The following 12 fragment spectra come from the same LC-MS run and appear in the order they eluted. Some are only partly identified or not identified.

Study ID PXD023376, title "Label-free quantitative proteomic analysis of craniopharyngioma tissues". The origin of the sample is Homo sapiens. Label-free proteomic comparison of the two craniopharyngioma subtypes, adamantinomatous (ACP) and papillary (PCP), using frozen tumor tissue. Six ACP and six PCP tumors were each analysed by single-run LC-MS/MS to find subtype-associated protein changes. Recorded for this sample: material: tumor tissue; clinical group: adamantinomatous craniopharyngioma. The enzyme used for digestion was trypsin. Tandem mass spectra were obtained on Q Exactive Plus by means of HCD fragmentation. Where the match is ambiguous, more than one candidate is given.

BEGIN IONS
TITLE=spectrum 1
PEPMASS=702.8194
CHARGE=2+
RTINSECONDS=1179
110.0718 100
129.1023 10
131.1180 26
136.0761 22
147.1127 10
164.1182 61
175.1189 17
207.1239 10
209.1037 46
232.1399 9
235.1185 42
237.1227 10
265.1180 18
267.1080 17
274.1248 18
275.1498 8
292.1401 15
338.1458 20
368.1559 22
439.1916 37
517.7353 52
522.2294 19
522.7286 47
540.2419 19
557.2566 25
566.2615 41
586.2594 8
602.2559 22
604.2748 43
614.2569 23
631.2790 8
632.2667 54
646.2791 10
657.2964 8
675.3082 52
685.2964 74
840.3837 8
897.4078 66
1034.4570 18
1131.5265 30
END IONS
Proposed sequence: LC(cam)PHGSGYTAEGR
Probability correct: 0.99
Modifications: carbamidomethylation on C2
Elemental formula: C58H89N19O20S
Monoisotopic mass: 1403.6252 Da
Source protein: Fibrillin-3 (FBN3, Q75N90)
Protein positions: 2350-2362
Species: Homo sapiens
Residues whose order the peaks leave open: S6-A10
Fragment annotation:
- 110.0718: imm H
- 136.0761: imm Y
- 175.1189: y1+
- 207.1239: int(PH-CO)
- 232.1399: y2+
- 235.1185: int(PH)
- 237.1227: int(YT-CO)
- 265.1180: int(YT)
- 274.1248: b2+
- 292.1401: int(PHG)
- 517.7353: y10++
- 522.7286: b10++
- 557.2566: y11-H2O++
- 566.2615: y11++
- 646.2791: y12++
- 840.3837: y8+
- 897.4078: y9+
- 1034.4570: y10+
- 1131.5265: y11+

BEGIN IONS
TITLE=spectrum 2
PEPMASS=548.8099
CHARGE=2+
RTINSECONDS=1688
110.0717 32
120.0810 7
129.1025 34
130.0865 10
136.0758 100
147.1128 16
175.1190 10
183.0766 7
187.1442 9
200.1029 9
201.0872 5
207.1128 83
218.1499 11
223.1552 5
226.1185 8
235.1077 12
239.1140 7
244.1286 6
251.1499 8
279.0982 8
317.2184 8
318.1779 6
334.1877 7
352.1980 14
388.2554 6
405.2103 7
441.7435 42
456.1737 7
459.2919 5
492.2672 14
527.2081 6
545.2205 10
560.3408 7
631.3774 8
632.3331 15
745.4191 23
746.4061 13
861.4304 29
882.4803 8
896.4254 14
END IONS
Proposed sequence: HLSQLTVGNK
Probability correct: 0.90
Modifications: none
Elemental formula: C47H81N15O15
Monoisotopic mass: 1095.6037 Da
Source protein: Acrosomal protein KIAA1210 (KIAA1210, Q9ULL0)
Protein positions: 1122-1131
Species: Homo sapiens
Residues whose order the peaks leave open: H1-L2, S3-Q4, L5-V7, G8-N9
Fragment annotation:
- 110.0717: imm H
- 129.1025: y1-H2O+
- 130.0865: y1-NH3+
- 147.1128: y1+
- 223.1552: a2+
- 244.1286: y2-NH3+
- 251.1499: b2+
- 318.1779: y3+
- 631.3774: y6+

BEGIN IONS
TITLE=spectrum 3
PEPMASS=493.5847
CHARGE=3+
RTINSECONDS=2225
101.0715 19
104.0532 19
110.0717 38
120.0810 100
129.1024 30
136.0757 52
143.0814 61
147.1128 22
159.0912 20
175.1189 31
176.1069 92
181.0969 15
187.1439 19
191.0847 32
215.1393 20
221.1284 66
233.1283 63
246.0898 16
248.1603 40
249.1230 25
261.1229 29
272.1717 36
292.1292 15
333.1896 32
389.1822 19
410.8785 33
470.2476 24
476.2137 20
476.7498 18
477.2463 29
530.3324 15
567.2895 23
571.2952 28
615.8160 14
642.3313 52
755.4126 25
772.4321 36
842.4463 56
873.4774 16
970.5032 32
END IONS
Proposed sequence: FTPYQSIATHSAR
Probability correct: 0.99
Modifications: none
Elemental formula: C66H99N19O20
Monoisotopic mass: 1477.7314 Da
Source protein: Thrombospondin-type laminin G domain and EAR repeat-containing protein (TSPEAR, Q8WU66)
Protein positions: 413-425
Species: Homo sapiens
Residues whose order the peaks leave open: F1-T2, S11-A12
Fragment annotation:
- 101.0715: imm Q
- 110.0717: imm H
- 120.0810: imm F
- 136.0757: imm Y
- 175.1189: y1+
- 221.1284: a2+
- 233.1283: int(PY-CO)
- 249.1230: b2+
- 261.1229: int(PY)
- 292.1292: int(YQ)
- 333.1896: y3+
- 389.1822: int(PYQ)
- 410.8785: y11+++
- 470.2476: y4+
- 476.2137: int(PYQS)
- 476.7498: y9-H2O++
- 477.2463: y9-NH3++
- 567.2895: y10++
- 571.2952: y5+
- 615.8160: y11++
- 642.3313: y6+
- 755.4126: y7+
- 842.4463: y8+
- 970.5032: y9+

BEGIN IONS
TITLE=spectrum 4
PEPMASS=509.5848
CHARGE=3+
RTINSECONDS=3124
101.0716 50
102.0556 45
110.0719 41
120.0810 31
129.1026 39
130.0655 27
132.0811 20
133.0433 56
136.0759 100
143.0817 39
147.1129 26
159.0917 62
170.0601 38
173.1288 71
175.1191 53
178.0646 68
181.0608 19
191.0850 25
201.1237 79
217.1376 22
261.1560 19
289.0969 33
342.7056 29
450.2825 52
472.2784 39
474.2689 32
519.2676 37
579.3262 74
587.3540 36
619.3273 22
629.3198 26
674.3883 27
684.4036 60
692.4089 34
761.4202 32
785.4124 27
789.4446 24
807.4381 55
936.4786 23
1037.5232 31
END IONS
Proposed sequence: C(cam)QSLTEDLEFRK picked at isotope +1
Probability correct: 0.90
Modifications: carbamidomethylation on C1
Elemental formula: C64H104N18O23S
Monoisotopic mass: 1524.7242 Da
Residues whose order the peaks leave open: C1-Q2, S3-L4, F10-R11
Fragment annotation:
- 101.0716: imm Q
- 102.0556: imm E
- 120.0810: imm F
- 129.1026: y1-H2O+
- 133.0433: a1+
- 147.1129: y1+
- 289.0969: b2+
- 450.2825: y3+
- 519.2676: y8++
- 579.3262: y4+
- 619.3273: y10++
- 692.4089: y5+
- 807.4381: y6+
- 936.4786: y7+
- 1037.5232: y8+

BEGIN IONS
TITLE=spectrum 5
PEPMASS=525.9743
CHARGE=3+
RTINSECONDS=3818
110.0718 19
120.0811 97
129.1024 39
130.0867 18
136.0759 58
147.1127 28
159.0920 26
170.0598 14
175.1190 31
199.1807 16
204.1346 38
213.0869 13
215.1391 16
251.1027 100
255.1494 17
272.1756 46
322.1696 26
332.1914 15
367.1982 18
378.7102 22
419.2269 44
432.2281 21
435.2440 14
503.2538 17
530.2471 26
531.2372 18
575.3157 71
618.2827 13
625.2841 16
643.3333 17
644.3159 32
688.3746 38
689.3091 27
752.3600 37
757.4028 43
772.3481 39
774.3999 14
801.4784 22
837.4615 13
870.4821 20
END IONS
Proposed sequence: QPQGHLLLIGVSGAGK picked at isotope +1
Probability correct: 0.90
Modifications: none
Elemental formula: C70H119N21O20
Monoisotopic mass: 1573.8940 Da
Residues whose order the peaks leave open: Q1-L7, G10-V11, G13-A14
Fragment annotation:
- 110.0718: imm H
- 129.1024: y1-H2O+
- 130.0867: y1-NH3+
- 147.1127: y1+
- 204.1346: y2+
- 322.1696: b6-H2O++
- 332.1914: y4+
- 378.7102: b7-H2O++
- 419.2269: y5+
- 530.2471: b5-H2O+
- 531.2372: b5-NH3+
- 575.3157: y7+
- 643.3333: b6-H2O+
- 644.3159: b6-NH3+
- 757.4028: b7-NH3+
- 801.4784: y9+
- 870.4821: b8-NH3+

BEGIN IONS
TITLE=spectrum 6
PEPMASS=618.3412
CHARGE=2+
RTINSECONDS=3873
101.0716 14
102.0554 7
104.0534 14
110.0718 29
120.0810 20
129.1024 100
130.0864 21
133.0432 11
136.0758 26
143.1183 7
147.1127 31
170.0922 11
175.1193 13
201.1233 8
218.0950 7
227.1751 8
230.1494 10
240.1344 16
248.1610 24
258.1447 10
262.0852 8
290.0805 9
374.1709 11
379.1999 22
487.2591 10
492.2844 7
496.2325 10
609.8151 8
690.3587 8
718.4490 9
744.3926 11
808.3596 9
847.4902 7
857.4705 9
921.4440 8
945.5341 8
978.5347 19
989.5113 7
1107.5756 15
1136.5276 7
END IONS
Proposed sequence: KEMELLIMTK
Probability correct: 0.99
Modifications: none
Elemental formula: C54H98N12O16S2
Monoisotopic mass: 1234.6665 Da
Source protein: Collagen alpha-1(XVII) chain (COL17A1, Q9UMD9)
Protein positions: 356-365
Species: Homo sapiens
Residues whose order the peaks leave open: none
Fragment annotation:
- 102.0554: imm E
- 104.0534: imm M
- 129.1024: y1-H2O+
- 130.0864: y1-NH3+
- 147.1127: y1+
- 230.1494: a2+
- 240.1344: b2-H2O+
- 248.1610: y2+
- 258.1447: b2+
- 374.1709: int(MEL)
- 379.1999: y3+
- 487.2591: int(MELL)
- 492.2844: y4+
- 718.4490: y6+
- 744.3926: b6+
- 847.4902: y7+
- 857.4705: b7+
- 978.5347: y8+
- 1107.5756: y9+

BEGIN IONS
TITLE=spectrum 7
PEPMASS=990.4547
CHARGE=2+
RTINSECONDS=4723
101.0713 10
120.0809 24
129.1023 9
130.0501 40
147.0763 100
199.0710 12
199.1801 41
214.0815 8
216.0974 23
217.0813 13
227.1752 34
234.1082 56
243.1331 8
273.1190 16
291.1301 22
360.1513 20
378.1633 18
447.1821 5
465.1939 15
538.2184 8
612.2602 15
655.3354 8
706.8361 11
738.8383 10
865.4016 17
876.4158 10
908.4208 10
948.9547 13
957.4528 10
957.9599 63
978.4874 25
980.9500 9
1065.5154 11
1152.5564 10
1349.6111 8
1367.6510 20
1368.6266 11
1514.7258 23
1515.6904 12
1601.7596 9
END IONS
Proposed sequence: AETYFFSSSGGDNLDLTR
Probability correct: 0.60
Next best: something unlisted - 0.40
Fragment annotation:
- 120.0809: imm F
- 447.1821: b4-H2O+
- 465.1939: b4+
- 612.2602: b5+
- 1368.6266: y13+
- 1515.6904: y14+

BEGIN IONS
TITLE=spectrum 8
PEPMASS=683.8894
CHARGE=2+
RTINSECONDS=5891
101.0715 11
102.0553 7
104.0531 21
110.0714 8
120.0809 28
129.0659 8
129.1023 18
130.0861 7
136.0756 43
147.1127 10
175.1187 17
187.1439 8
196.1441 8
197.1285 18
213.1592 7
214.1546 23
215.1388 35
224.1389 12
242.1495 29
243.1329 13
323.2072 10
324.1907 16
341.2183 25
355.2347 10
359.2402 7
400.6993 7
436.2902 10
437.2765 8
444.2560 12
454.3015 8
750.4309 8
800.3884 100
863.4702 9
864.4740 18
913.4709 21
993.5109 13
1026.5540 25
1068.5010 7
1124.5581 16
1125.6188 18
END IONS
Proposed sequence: QLVLLPGSDATPR
Probability correct: 0.99
Modifications: none
Elemental formula: C60H103N17O19
Monoisotopic mass: 1365.7616 Da
Source protein: Thrombospondin-type laminin G domain and EAR repeat-containing protein (TSPEAR, Q8WU66)
Protein positions: 216-228
Species: Homo sapiens
Residues whose order the peaks leave open: Q1-L2, P6-D9, A10-P12
Fragment annotation:
- 101.0715: a1+
- 175.1187: y1+
- 213.1592: int(LV)
- 214.1546: a2+
- 224.1389: b2-H2O+
- 242.1495: b2+
- 323.2072: b3-H2O+
- 324.1907: b3-NH3+
- 341.2183: b3+
- 400.6993: y8++
- 436.2902: b4-H2O+
- 437.2765: b4-NH3+
- 444.2560: y4+
- 454.3015: b4+
- 800.3884: y8+
- 913.4709: y9+
- 1026.5540: y10+
- 1125.6188: y11+

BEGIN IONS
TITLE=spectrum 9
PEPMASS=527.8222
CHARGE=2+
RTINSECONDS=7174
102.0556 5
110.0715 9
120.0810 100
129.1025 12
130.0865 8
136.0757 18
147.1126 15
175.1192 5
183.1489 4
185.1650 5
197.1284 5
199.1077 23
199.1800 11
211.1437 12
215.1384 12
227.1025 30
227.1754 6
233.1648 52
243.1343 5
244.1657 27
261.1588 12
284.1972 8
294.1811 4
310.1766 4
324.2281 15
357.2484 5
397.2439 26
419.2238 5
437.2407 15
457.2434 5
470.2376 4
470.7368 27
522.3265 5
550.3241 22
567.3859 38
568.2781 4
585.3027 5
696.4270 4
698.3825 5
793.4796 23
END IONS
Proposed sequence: LFPEPLLPK picked at isotope +1
Probability correct: 0.90
Modifications: none
Elemental formula: C53H84N10O12
Monoisotopic mass: 1052.6270 Da
Residues whose order the peaks leave open: L1-F2, P5-L6
Fragment annotation:
- 102.0556: imm E
- 120.0810: imm F
- 129.1025: y1-H2O+
- 130.0865: y1-NH3+
- 147.1126: y1+
- 183.1489: int(PL-CO)
- 199.1077: int(PE-CO)
- 199.1800: int(LL-CO)
- 211.1437: int(PL)
- 227.1025: int(PE)
- 227.1754: int(LL)
- 233.1648: a2+
- 244.1657: y2+
- 261.1588: b2+
- 284.1972: y5++
- 324.2281: int(PLL)
- 357.2484: y3+
- 397.2439: y7++
- 437.2407: int(PEPL)
- 550.3241: int(PEPLL)
- 567.3859: y5+
- 696.4270: y6+
- 793.4796: y7+

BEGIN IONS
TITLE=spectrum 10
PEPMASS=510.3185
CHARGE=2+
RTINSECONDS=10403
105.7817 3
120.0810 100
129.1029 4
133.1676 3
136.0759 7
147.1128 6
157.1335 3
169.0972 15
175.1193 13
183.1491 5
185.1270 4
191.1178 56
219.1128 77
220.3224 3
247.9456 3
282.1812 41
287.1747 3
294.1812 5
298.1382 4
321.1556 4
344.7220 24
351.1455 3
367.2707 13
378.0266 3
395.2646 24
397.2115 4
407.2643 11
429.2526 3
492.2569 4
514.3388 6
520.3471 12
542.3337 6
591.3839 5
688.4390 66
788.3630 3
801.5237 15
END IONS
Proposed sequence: FALPALLFK
Probability correct: 0.99
Modifications: none
Elemental formula: C53H82N10O10
Monoisotopic mass: 1018.6215 Da
Source protein: Lysosomal cholesterol signaling protein (GPR155, Q7Z3F1)
Protein positions: 80-88
Species: Homo sapiens
Residues whose order the peaks leave open: F1-A2
Fragment annotation:
- 120.0810: imm F
- 129.1029: y1-H2O+
- 147.1128: y1+
- 157.1335: int(AL-CO)
- 169.0972: int(PA)
- 185.1270: int(AL)
- 191.1178: a2+
- 219.1128: b2+
- 282.1812: int(ALP)
- 294.1812: y2+
- 344.7220: y6++
- 395.2646: int(LPAL)
- 407.2643: y3+
- 429.2526: b4+
- 520.3471: y4+
- 542.3337: int(PALLF)
- 591.3839: y5+
- 688.4390: y6+
- 801.5237: y7+

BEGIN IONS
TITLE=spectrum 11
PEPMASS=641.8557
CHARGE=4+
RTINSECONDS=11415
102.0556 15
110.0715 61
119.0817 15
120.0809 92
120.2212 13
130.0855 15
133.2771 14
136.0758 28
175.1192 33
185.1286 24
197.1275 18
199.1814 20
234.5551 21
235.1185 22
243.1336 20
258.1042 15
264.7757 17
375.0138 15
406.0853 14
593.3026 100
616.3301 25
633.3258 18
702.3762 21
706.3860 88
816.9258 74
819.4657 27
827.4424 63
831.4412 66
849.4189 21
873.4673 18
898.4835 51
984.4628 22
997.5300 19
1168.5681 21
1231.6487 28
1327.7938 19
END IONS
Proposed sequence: HDLINLLITQATPHVAPVMPLDR
Probability correct: 0.90
Modifications: none
Elemental formula: C115H190N32O32S
Monoisotopic mass: 2563.3945 Da
Source protein: GPI inositol-deacylase (PGAP1, Q75T13)
Protein positions: 191-213
Species: Homo sapiens
Residues whose order the peaks leave open: H1-N5, T9-Q10, A11-T12, P13-H14, P17-D22
Fragment annotation:
- 110.0715: imm H
- 175.1192: y1+
- 197.1275: int(PV)
- 235.1185: int(PH)
- 593.3026: b5+
- 616.3301: y11++
- 702.3762: y13++
- 706.3860: b6+
- 816.9258: y15++
- 819.4657: b7+
- 827.4424: y7+
- 873.4673: y16++
- 898.4835: y8+
- 997.5300: y9+
- 1231.6487: y11+

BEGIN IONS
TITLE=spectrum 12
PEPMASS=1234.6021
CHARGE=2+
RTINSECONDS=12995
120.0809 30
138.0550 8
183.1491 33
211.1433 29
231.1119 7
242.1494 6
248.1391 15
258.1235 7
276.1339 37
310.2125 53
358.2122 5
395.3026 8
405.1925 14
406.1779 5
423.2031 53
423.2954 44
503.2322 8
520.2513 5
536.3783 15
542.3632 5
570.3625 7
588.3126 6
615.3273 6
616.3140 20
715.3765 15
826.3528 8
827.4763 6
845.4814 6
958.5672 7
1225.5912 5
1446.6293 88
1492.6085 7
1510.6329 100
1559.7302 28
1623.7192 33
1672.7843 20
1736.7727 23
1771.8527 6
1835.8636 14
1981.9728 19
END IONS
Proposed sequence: QFFPIVIIPTNDEQPEM(ox)FMR
Probability correct: 0.45
Next best: QFFPIVIIPTNDEQPEMFM(ox)R - 0.40
Localization is not certain.
Source protein: FRAS1-related extracellular matrix protein 2 (FREM2, Q5SZK8)
Protein positions: 1177-1196
Species: Homo sapiens
Fragment annotation under the best match:
- 120.0809: imm F
- 183.1491: int(PI-CO)
- 211.1433: int(PI)
- 248.1391: a2+
- 258.1235: b2-H2O+
- 276.1339: b2+
- 310.2125: int(PIV)
- 358.2122: int(FPI)
- 405.1925: b3-H2O+
- 406.1779: b3-NH3+
- 423.2031: b3+
- 423.2954: int(PIVI)
- 503.2322: b4-NH3+
- 520.2513: b4+
- 536.3783: int(PIVII)
- 615.3273: b5-H2O+
- 616.3140: b5-NH3+
- 715.3765: b6-NH3+
- 826.3528: y6+
- 827.4763: b7-H2O+
- 845.4814: b7+
- 958.5672: b8+
- 1225.5912: precursor-H2O++
- 1446.6293: y12-CH4SO+
- 1492.6085: y12-H2O+
- 1510.6329: y12+
- 1623.7192: y13+
- 1672.7843: y14-CH4SO+
- 1736.7727: y14+
- 1771.8527: y15-CH4SO+
- 1835.8636: y15+